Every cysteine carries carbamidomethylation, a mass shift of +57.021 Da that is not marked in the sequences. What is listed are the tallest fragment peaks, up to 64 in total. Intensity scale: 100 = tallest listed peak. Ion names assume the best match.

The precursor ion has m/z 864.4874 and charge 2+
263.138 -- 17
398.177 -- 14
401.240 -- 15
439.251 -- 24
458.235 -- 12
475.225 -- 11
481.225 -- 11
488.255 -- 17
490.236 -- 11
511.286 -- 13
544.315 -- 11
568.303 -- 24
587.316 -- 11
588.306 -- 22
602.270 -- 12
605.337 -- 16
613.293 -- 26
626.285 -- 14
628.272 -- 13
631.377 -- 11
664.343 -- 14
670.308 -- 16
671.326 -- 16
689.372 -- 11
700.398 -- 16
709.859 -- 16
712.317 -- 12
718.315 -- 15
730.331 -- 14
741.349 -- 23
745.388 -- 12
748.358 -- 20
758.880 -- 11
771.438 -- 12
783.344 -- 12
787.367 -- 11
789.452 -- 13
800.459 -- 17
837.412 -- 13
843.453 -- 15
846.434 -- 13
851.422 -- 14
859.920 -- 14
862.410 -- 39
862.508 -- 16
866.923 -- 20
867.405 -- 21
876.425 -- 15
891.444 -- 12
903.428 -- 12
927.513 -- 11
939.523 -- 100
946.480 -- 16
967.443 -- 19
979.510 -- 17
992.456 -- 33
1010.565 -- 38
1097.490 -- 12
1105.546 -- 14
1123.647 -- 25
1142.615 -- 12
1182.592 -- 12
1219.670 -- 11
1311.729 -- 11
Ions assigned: 587.32 b6-H2O | 605.34 b6 | 700.40 b7-H2O | 771.44 b8-H2O | 789.45 b8 | 939.52 y9 | 1010.57 y10 | 1123.65 y11
Likeliest peptide: SAVFSLLAPIGEATPVR
Match confidence: low
Observed mass: 1726.960 Da

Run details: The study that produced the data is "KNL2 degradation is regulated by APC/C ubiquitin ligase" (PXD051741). This one is from Arabidopsis thaliana. Experimental condition: extract: IgG bead affinity purification, in-gel tryptic digest. The proteins underwent trypsin digestion. Instrument = maXis.